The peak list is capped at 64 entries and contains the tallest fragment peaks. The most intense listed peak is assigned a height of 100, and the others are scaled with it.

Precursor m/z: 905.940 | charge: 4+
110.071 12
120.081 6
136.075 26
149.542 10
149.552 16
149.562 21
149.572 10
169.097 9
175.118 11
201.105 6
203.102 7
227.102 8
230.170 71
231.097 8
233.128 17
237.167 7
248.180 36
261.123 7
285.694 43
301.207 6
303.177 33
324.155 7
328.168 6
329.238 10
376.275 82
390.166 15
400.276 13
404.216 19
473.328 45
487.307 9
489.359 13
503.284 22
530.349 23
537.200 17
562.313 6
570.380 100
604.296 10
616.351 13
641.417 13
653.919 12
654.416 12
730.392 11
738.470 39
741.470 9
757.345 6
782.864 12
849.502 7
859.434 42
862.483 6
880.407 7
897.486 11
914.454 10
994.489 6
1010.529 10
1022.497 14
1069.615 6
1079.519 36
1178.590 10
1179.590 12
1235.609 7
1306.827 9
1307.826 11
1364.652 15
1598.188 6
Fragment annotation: 376.275 (y1), 473.328 (y2), 237.167 (y2²⁺), 570.380 (y3), 285.694 (y3²⁺), 641.417 (y4), 738.470 (y5), 329.238 (b1), 487.307 (b3), 616.351 (b4), 730.392 (b5), 859.434 (b6), 1022.497 (b7), 1079.519 (b8), 1178.590 (b9), 1235.609 (b10), 1364.652 (b11), 849.502 (y6-NH3), 169.097 (PA internal), 203.102 (TE-CO internal), 227.102 (EP internal), 231.097 (TE internal), 233.128 (PY-CO internal), 261.123 (PY internal), 324.155 (PEP internal), 390.166 (EPY internal), 136.075 (imm(Y)), 230.170 (tag ion), 1179.590 (b9+i)
Likeliest peptide: [TMT6plex]-VSAENEYGVGEPYEMPEPM[Oxidation]VATEQPAPPK[TMT6plex] (0.60); or [TMT6plex]-VSAENEYGVGEPYEM[Oxidation]PEPMVATEQPAPPK[TMT6plex] (0.40)
Same sequence; the site is what is uncertain.

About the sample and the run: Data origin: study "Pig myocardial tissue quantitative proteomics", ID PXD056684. Material from Sus scrofa domesticus was analysed. Sample details: strain: Large White; material: myocardial tissue. Digestion was done with trypsin. Acquisition: HCD on Orbitrap Fusion.